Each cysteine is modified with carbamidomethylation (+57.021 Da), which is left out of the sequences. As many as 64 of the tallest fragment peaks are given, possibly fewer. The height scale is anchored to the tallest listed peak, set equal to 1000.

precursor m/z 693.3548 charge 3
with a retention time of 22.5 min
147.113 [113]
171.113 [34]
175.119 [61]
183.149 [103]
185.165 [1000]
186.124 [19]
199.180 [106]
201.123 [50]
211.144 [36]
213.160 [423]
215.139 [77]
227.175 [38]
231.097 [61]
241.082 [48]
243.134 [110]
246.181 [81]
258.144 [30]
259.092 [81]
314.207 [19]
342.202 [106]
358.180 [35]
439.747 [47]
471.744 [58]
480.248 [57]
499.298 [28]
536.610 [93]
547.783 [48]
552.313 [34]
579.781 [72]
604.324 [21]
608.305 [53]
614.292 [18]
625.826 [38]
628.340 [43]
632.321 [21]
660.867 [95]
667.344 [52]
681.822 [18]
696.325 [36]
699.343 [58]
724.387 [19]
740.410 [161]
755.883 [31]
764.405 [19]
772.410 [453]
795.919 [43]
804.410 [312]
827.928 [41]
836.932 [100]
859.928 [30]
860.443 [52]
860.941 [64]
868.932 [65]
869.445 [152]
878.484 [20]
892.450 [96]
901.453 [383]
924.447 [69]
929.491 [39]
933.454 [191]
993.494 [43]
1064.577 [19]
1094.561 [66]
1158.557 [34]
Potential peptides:
- VIEEPIM[Oxidation]TRPSISESM[Oxidation]VK: firm
Modifications: oxidation on M7 and oxidation on M16
Chemical formula: C88H152N22O31S2
Error: -0.5 ppm
Share of listed intensity explained: 72%
From protein: Cell division protein ZipA (zipA, B6EJQ7)
Position in protein: 111-128
What each peak is: {"185.165": "a2", "772.410": "y14-64^2", "213.160": "b2", "901.453": "y16-64^2", "804.410": "y14^2", "933.454": "y16^2", "147.113": "y1", "243.134": "internal-IE", "342.202": "b3", "183.149": "internal-PI-28", "836.932": "y15-64^2", "259.092": "internal-EE", "246.181": "y2", "215.139": "internal-IE-28", "924.447": "y16-18^2", "868.932": "y15^2", "231.097": "internal-EE-28", "699.343": "y12^2", "480.248": "y4", "667.344": "y12-64^2", "201.123": "internal-SI", "241.082": "internal-EE-18", "993.494": "y9", "929.491": "y9-64", "625.826": "y11^2", "211.144": "internal-PI", "696.325": "y6", "358.180": "internal-PIM[Oxidation]", "755.883": "y13^2", "859.928": "y15-18^2", "632.321": "y6-64", "314.207": "a3"}

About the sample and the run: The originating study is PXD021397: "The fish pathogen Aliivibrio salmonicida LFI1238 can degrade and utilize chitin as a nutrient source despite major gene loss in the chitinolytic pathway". Sample species: Aliivibrio salmonicida LFI1238. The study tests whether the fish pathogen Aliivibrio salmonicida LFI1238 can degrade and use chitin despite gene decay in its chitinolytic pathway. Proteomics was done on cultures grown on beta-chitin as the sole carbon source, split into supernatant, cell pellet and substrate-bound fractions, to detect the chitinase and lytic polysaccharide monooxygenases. Sample details: strain: LFI1238; medium: minimal medium with 1% beta-chitin as sole carbon source; time: mid-exponential phase. Proteins were digested with trypsin. Instrument and fragmentation method: Q Exactive, HCD.